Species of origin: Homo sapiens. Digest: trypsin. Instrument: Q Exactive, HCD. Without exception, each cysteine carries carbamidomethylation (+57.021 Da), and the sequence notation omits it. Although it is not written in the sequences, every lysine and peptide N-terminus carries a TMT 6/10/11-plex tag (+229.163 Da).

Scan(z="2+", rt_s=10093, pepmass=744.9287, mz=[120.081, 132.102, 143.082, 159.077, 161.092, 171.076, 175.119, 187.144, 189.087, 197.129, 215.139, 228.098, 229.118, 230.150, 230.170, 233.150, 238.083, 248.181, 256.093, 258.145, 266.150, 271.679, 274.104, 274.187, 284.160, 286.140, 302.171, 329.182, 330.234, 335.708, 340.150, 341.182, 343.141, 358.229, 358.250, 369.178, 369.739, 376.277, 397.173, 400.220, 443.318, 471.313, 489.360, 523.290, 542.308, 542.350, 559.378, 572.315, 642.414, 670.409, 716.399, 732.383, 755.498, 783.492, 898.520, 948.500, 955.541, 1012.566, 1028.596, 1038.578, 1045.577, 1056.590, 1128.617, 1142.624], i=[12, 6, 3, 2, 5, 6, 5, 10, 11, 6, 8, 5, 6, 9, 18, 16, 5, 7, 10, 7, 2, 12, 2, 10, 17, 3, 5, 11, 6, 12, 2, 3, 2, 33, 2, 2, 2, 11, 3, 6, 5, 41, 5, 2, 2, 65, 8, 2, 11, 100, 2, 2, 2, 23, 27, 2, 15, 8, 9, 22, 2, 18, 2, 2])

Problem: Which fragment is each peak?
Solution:
132.102 → y1
233.150 → y2
358.229 → b1
471.313 → b2
542.350 → b3
670.409 → b4
783.492 → b5
898.520 → b6
955.541 → b7
1056.590 → b8
215.139 → y2-H2O
302.171 → y3-H2O
1038.578 → b8-H2O
330.234 → a1
443.318 → a2
642.414 → a4
755.498 → a5
1028.596 → a8
159.077 → GT internal
161.092 → ST-CO internal
171.076 → ST-H2O internal
189.087 → ST internal
229.118 → ID internal
256.093 → DGT-H2O internal
274.104 → DGT internal
286.140 → IDG internal
230.170 → tag ion

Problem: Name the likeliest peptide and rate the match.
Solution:
* QLAQIDGTLSTI, 0.99

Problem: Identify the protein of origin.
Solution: Charged multivesicular body protein 4b (CHMP4B, Q9H444), residues 78 to 89 (not unique: other genes encoding it, 1).

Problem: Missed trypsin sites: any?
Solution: Zero missed sites.

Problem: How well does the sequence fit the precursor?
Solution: The expected m/z is 744.9272, making the error +2.0 ppm.

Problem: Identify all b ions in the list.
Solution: b1, b2, b3, b4, b5, b6, b7 and b8.